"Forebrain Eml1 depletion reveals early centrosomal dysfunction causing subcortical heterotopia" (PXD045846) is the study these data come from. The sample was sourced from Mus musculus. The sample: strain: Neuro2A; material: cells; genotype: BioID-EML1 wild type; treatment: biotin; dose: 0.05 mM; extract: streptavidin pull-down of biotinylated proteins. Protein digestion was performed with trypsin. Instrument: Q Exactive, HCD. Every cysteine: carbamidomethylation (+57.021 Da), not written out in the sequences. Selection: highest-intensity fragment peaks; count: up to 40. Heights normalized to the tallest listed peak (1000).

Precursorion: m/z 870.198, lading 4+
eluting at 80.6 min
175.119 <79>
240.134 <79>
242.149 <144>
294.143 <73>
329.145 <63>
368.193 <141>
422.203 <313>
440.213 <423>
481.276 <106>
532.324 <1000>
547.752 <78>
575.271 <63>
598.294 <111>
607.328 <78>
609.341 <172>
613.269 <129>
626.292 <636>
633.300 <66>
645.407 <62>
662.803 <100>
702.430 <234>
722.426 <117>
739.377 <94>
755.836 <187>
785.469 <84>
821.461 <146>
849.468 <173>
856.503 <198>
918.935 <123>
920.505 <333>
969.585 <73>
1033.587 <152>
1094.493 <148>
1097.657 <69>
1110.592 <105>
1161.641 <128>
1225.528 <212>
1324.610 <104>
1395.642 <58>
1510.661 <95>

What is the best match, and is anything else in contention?
* LQVEHPCTEMVADVNLPAAQLQIAM[Oxidation]GIPLFR (0.99)

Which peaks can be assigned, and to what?
  175.119 y1+
  532.324 y4+
  645.407 y5+
  702.430 y6+
  849.468 y7+
  920.505 y8+
  1033.587 y9+
  1161.641 y10+
  821.461 y15++
  242.149 b2+
  607.328 b5+
  1094.493 b9+
  547.752 b9++
  1225.528 b10+
  613.269 b10++
  1324.610 b11+
  662.803 b11++
  1395.642 b12+
  1510.661 b13+
  755.836 b13++
  918.935 b16++
  785.469 y7-CH4SO+
  856.503 y8-CH4SO+
  969.585 y9-CH4SO+
  240.134 PAA internal
  329.145 DVN internal
  368.193 PAAQ internal
  481.276 PAAQL internal

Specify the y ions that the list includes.
y1, y4, y5, y6, y7, y8, y9, y10 and y15.

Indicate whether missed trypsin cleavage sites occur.
Zero missed sites.

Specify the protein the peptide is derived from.
Acetyl-CoA carboxylase 1 (Acaca, Q5SWU9), residues 441 to 471.